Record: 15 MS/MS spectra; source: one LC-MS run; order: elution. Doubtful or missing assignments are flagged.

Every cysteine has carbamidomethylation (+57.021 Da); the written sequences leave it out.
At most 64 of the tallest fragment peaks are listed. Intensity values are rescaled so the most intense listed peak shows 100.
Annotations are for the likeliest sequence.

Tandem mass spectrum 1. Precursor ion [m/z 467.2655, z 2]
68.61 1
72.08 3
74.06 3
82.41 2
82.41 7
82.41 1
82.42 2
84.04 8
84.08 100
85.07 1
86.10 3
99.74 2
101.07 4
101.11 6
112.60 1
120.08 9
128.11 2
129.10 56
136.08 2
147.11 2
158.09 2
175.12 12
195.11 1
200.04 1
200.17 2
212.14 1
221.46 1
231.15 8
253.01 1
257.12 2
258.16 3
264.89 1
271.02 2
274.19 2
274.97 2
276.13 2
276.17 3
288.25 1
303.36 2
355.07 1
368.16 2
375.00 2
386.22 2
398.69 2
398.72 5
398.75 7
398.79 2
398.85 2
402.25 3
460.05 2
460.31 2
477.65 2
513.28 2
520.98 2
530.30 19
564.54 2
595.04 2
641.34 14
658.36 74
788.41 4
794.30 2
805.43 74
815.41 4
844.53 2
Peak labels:
imm(V)	72.08
imm(Q-NH3)	84.04
imm(K-NH3)	84.08
imm(Q)	101.07
a1+	101.11
imm(F)	120.08
y1-NH3+	158.09
y1+	175.12
internal QQ	257.12
b2-H2O+	258.16
y2+	274.19
internal FQ	276.13
b2+	276.17
b3-H2O+	386.22
y3+	402.25
y4-NH3+	513.28
y4+	530.30
y5-NH3+	641.34
y5+	658.36
y6-NH3+	788.41
y6+	805.43
Likeliest peptide: KFQQQVR
How sure: firm, 99%
Backbone bonds with an ion: 6 of 6 | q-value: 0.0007

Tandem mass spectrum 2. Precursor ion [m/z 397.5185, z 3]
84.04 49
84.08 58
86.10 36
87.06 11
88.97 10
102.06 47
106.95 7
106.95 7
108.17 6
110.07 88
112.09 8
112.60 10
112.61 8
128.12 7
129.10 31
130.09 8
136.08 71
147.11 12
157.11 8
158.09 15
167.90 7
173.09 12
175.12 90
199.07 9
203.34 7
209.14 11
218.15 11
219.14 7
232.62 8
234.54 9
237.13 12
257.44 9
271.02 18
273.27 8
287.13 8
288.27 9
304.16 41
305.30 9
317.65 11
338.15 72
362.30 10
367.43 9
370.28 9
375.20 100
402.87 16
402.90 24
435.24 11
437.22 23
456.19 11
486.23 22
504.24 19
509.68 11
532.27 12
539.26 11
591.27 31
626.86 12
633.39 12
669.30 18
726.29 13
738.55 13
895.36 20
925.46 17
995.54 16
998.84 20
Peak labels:
imm(E-H2O)	84.04
imm(E)	102.06
imm(H)	110.07
imm(R-NH3)	112.09
imm(Y)	136.08
y1-H2O+	157.11
y1-NH3+	158.09
a2+	173.09
y1+	175.12
internal HV-CO	209.14
internal HV	237.13
y2-NH3+	287.13
y2+	304.16
b3+	338.15
y3+	375.20
b4+	437.22
y4-H2O+	486.23
y4+	504.24
y5+	591.27
b6-H2O+	669.30
Likeliest peptide: AEHVYSEAER
How sure: firm, 99%
Backbone bonds with an ion: 7 of 9 | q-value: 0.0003

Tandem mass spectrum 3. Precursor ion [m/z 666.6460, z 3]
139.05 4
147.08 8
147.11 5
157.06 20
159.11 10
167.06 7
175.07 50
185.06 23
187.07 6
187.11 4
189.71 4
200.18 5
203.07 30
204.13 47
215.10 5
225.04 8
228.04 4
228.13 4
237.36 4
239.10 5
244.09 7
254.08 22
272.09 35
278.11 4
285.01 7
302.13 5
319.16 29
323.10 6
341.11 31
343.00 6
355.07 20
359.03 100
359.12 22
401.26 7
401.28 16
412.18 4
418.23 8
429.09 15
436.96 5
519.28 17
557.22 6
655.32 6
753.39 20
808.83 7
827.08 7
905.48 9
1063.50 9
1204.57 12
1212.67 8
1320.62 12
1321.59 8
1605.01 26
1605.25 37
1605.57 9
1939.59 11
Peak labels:
y1+	147.11
a2+	175.07
b2-H2O+	185.06
y2-NH3+	187.11
b2+	203.07
y2+	204.13
b3-H2O+	272.09
y3-NH3+	302.13
y3+	319.16
b4-H2O+	359.12
y4+	418.23
y5+	519.28
y7+	753.39
Likeliest peptide: DSSSVDAAQNNRPHTVDGK
How sure: good, 90%
Backbone bonds with an ion: 7 of 18 | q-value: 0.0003

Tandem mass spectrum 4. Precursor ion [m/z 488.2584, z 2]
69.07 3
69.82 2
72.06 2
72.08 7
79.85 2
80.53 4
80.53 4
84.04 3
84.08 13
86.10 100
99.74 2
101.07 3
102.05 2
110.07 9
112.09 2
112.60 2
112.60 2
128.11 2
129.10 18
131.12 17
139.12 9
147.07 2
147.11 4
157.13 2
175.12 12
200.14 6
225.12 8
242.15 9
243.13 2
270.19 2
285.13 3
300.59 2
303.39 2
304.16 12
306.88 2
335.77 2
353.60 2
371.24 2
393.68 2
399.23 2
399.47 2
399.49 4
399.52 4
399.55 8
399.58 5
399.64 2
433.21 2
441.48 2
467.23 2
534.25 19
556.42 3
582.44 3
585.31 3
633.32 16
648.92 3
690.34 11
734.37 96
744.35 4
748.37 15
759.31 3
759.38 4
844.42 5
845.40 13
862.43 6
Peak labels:
imm(V)	72.08
imm(E-H2O)	84.04
imm(L/I)	86.10
imm(Q)	101.07
imm(E)	102.05
imm(R-NH3)	112.09
y1+	175.12
b2-NH3+	225.12
b2+	242.15
y2+	304.16
y3+	433.21
y4+	534.25
y5+	633.32
y6+	734.37
y7-H2O+	844.42
y7-NH3+	845.40
y7+	862.43
Likeliest peptide: IQTVTEER
How sure: firm, 99%
Backbone bonds with an ion: 7 of 7 | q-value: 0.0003

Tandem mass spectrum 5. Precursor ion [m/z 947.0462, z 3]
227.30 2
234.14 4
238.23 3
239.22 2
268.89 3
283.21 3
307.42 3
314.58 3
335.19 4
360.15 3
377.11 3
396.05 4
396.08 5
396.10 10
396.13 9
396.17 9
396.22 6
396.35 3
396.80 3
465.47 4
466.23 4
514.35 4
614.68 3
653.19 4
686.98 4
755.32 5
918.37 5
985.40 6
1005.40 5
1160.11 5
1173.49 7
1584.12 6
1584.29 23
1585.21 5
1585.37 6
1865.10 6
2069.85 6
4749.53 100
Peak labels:
y2+	234.14
y3+	335.19
y4+	466.23
y7+	755.32
b9+	918.37
y9+	985.40
b10+	1005.40
y11+	1173.49
Likeliest peptide: SGAGDKNQCSPSTSCESTTESSDMTSK
How sure: good, 90%
Backbone bonds with an ion: 8 of 26 | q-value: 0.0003

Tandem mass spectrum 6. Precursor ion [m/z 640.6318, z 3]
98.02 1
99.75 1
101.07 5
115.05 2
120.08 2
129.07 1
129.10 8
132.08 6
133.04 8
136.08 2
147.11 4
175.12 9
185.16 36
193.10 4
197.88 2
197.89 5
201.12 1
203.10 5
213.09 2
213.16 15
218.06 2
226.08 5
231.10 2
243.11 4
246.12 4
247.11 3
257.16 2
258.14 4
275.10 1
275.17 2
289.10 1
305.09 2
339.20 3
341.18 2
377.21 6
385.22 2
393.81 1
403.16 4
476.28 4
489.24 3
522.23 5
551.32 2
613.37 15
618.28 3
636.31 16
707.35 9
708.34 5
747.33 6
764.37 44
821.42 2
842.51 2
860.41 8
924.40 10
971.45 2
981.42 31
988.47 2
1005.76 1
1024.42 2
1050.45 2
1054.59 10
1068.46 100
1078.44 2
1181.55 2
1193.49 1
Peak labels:
imm(Q)	101.07
y1-H2O+	129.10
y1+	147.11
b2-NH3+	226.08
b2+	243.11
y2-H2O+	257.16
y2-NH3+	258.14
y2+	275.17
y3-H2O+	385.22
y5+	613.37
y7+	842.51
y9+	1054.59
Likeliest peptide: NQMM(+15.99)DTEPDKTPLQQK
How sure: tentative, 50%
Close rivals: NQM(+15.99)MDTEPDKTPLQQK [tentative, 40%]
Further peaks fit a co-eluting peptide: VLSGCGACVTTR, 2+, precursor 640.81. Ions: y1+ 175.12, b2+ 213.16, y3+ 377.21, y4+ 476.28, y5+ 636.31, y6+ 707.35, y7+ 764.37, y8+ 924.40, y9+ 981.42, y10+ 1068.46

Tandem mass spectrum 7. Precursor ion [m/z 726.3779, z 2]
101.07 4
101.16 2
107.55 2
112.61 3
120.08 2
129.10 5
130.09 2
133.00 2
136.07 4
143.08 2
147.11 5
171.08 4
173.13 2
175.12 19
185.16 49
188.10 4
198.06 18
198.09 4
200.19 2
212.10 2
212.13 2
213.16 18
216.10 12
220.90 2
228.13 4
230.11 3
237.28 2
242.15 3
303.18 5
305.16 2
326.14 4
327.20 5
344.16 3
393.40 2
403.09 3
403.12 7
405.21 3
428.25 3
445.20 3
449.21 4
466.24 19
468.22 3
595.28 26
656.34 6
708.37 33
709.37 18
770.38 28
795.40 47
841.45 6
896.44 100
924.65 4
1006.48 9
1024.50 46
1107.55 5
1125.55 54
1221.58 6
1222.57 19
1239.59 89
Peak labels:
imm(Q)	101.07
imm(Y)	136.07
y1+	175.12
a2+	185.16
internal NT-CO	188.10
internal NT-H2O	198.09
internal TQ-H2O	212.10
b2+	213.16
internal NT	216.10
internal IN	228.13
internal TQ	230.11
y2+	303.18
internal NTQ-H2O	326.14
b3+	327.20
internal NTQ	344.16
b4+	428.25
internal NTQT	445.20
y3-NH3+	449.21
y3+	466.24
y4+	595.28
y6+	795.40
y7+	896.44
y8+	1024.50
y9-H2O+	1107.55
y9+	1125.55
y10-H2O+	1221.58
y10-NH3+	1222.57
y10+	1239.59
Likeliest peptide: VINTQTSIEYQR
How sure: firm, 99%
Backbone bonds with an ion: 9 of 11 | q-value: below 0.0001

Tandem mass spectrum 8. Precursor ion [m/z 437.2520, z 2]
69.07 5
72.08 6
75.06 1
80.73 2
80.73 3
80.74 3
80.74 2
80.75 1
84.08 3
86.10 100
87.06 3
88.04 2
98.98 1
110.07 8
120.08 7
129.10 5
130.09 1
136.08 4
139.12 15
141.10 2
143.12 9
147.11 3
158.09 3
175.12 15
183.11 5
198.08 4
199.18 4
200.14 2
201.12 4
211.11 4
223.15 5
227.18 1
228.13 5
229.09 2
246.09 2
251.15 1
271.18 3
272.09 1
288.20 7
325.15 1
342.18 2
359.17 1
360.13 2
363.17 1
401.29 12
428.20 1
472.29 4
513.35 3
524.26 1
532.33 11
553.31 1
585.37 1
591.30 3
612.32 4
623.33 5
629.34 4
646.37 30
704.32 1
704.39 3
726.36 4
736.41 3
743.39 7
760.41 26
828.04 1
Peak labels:
imm(L/I)	86.10
imm(N)	87.06
y1-NH3+	158.09
y1+	175.12
internal II-CO	199.18
a2+	200.14
b2-NH3+	211.11
internal II	227.18
b2+	228.13
internal NN	229.09
internal NM	246.09
y2-NH3+	271.18
y2+	288.20
b3-NH3+	325.15
b3+	342.18
internal NMI	359.17
internal NNM	360.13
y3+	401.29
y4+	532.33
y5-NH3+	629.34
y5+	646.37
y6-NH3+	743.39
y6+	760.41
Likeliest peptide: INNMIIR
How sure: firm, 99%
Backbone bonds with an ion: 6 of 6 | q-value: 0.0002

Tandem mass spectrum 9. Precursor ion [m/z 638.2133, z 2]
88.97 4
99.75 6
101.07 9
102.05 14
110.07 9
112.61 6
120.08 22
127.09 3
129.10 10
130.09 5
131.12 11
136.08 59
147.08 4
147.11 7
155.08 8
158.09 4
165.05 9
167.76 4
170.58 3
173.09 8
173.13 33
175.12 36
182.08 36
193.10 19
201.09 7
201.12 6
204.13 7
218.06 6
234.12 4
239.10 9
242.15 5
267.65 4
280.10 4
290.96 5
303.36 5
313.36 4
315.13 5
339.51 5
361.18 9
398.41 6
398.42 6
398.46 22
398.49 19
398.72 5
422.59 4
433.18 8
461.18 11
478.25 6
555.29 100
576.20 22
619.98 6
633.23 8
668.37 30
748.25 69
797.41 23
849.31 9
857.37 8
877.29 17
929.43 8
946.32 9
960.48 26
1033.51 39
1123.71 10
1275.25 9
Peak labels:
imm(Q)	101.07
imm(E)	102.05
imm(H)	110.07
imm(Y)	136.08
y1+	182.08
y2+	239.10
a4+	433.18
b4+	461.18
b5+	576.20
b6+	633.23
b7+	748.25
b8+	877.29
Likeliest peptide: (-17.03)-QPDHDGDECGY
How sure: firm, 99%
Backbone bonds with an ion: 7 of 10 | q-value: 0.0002

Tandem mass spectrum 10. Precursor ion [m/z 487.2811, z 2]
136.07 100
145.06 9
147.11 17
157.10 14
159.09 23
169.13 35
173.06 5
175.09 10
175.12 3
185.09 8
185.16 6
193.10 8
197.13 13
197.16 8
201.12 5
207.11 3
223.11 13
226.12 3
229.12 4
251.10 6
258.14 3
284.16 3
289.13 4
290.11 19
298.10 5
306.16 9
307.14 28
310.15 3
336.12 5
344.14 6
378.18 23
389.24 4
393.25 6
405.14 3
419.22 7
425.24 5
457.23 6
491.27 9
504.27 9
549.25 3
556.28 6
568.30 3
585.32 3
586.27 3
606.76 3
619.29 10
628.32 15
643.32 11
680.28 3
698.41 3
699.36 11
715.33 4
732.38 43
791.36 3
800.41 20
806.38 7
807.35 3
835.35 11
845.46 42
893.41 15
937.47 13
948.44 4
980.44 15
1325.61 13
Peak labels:
y1+	147.11
y2-H2O+	258.14
b5-H2O++	284.16
y5++	310.15
y3+	389.24
y4+	504.27
b5-NH3+	568.30
b5+	585.32
y5+	619.29
b6+	698.41
y6+	732.38
y7+	845.46
Likeliest peptide: KLLDDLEK
How sure: firm, 99%
Backbone bonds with an ion: 7 of 7 | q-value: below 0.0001
Further peaks fit a co-eluting peptide: GSFWSSYSHSANK, 3+, precursor 486.55. Ions: b2+ 145.06, y4+ 419.22, y5+ 556.28, y6+ 643.32, y7+ 806.38, y8+ 893.41, y9+ 980.44

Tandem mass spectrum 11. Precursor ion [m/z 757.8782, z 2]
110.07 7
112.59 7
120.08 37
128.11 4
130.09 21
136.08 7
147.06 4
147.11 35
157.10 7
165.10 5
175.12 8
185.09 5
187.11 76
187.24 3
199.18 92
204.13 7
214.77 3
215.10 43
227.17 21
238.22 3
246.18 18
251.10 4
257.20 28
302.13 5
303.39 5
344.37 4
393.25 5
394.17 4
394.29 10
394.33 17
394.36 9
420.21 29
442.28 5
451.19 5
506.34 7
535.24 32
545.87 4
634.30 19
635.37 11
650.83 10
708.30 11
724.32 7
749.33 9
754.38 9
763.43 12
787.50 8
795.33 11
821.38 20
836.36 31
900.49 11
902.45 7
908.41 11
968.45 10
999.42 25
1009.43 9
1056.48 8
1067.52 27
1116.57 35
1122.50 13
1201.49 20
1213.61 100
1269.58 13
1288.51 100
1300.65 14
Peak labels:
imm(H)	110.07
imm(F)	120.08
y1-NH3+	130.09
y1+	147.11
internal SP-CO	157.10
internal SP	185.09
a2+	187.11
b2+	215.10
y2+	246.18
b3+	302.13
y3+	393.25
internal PSEH	451.19
y4+	506.34
y5+	635.37
y11++	650.83
internal PSEHQE	708.30
y6+	763.43
y7+	900.49
b9+	1009.43
y9+	1116.57
b10+	1122.50
y10+	1213.61
b11+	1269.58
y11+	1300.65
Likeliest peptide: DVSPSEHQELFVK
How sure: firm, 99%
Backbone bonds with an ion: 10 of 12 | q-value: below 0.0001
Further peaks fit a co-eluting peptide: LISSDYSDVDTDGK, 2+, precursor 757.85. Ions: y2+ 204.13, b2+ 227.17, y4+ 420.21, y5+ 535.24, y6+ 634.30, y7+ 749.33, y8+ 836.36, y9+ 999.42, y11+ 1201.49, y12+ 1288.51

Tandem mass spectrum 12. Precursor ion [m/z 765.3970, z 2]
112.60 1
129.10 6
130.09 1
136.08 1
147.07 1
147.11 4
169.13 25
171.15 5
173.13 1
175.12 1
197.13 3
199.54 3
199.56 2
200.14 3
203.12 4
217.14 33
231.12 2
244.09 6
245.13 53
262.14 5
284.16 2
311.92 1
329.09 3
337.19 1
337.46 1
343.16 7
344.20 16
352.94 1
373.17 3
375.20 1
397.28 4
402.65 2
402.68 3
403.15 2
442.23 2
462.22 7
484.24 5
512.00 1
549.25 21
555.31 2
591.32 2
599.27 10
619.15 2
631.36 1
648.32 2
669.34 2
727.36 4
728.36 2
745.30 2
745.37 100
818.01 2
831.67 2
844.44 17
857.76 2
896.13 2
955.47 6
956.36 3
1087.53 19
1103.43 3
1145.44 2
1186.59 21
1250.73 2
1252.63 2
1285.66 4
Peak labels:
y1-H2O+	129.10
y1-NH3+	130.09
y1+	147.11
internal VP-CO	169.13
internal VP	197.13
internal MV-CO	203.12
a2+	217.14
internal MV	231.12
internal DQ	244.09
b2+	245.13
y2+	262.14
internal PVS	284.16
internal VDQ	343.16
b3+	344.20
y3-H2O+	373.17
internal SAED	403.15
internal VVDQ	442.23
y4+	462.22
internal PVSAE	484.24
y5+	549.25
internal PVSAED	599.27
y6+	648.32
y7-H2O+	727.36
y7+	745.37
y8+	844.44
y9-NH3+	955.47
y10+	1087.53
y11+	1186.59
y12+	1285.66
Likeliest peptide: LMVVDQVPVSAEDK
How sure: firm, 99%
Backbone bonds with an ion: 10 of 13 | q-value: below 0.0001

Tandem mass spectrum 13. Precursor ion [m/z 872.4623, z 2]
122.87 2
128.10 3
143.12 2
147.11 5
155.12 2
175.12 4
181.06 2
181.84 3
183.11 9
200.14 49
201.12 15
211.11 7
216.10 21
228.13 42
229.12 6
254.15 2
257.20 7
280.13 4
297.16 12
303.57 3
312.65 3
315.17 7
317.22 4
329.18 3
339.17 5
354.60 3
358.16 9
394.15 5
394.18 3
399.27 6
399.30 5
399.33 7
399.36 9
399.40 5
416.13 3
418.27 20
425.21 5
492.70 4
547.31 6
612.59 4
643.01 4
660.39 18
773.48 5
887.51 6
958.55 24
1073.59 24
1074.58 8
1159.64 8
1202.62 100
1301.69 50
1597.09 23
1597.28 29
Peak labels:
y1+	147.11
internal LS-H2O	183.11
a2+	200.14
internal LS	201.12
b2-NH3+	211.11
internal SQ	216.10
b2+	228.13
internal VE	229.12
b3-H2O+	297.16
b3+	315.17
y3+	317.22
internal LSQ	329.18
y4+	418.27
b4-H2O+	425.21
y5+	547.31
y6+	660.39
y7+	773.48
y8+	887.51
y9+	958.55
y10+	1073.59
y11+	1202.62
y12+	1301.69
Likeliest peptide: NLSQVEDANILETGLK
How sure: firm, 99%
Backbone bonds with an ion: 13 of 15 | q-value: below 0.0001

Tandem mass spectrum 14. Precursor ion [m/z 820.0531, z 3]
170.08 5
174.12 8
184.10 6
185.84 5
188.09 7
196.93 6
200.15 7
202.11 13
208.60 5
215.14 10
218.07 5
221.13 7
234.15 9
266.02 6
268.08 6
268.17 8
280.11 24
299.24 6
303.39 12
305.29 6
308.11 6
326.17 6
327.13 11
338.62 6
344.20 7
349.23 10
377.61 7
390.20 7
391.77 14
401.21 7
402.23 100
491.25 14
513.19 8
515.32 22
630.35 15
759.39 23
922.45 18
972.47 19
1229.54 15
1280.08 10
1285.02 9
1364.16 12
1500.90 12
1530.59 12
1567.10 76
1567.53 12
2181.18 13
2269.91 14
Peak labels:
b2+	215.14
y2+	234.15
internal LPD	326.17
internal PDN	327.13
b3-H2O+	344.20
internal FEL	390.20
y4+	402.23
b4+	491.25
internal PDNEG	513.19
y5+	515.32
y6+	630.35
y7+	759.39
y8+	922.45
y10+	1229.54
Likeliest peptide: LTFELPDNEGICFYEDLPASK
How sure: good, 90%
Backbone bonds with an ion: 9 of 20 | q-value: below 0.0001

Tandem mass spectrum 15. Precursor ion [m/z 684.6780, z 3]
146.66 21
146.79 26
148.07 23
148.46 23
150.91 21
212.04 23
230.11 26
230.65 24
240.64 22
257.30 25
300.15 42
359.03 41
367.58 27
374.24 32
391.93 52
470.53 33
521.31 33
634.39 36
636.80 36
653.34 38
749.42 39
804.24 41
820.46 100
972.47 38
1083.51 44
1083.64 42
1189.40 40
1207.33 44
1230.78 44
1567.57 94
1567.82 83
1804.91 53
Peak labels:
b2+	230.11
internal LAD	300.15
y4+	374.24
y5+	521.31
y6+	634.39
y7+	749.42
y8+	820.46
y20-H2O+	1804.91
Likeliest peptide: TQSGGASSSAADVLADIFGGIK
How sure: good, 90%
Backbone bonds with an ion: 6 of 21 | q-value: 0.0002

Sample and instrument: Derived from Schistosoma mansoni. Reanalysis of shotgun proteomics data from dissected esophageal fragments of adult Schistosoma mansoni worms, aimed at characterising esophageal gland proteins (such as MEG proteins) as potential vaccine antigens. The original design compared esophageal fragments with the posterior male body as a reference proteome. Cleaved with trypsin. The instrument was Q Exactive HF.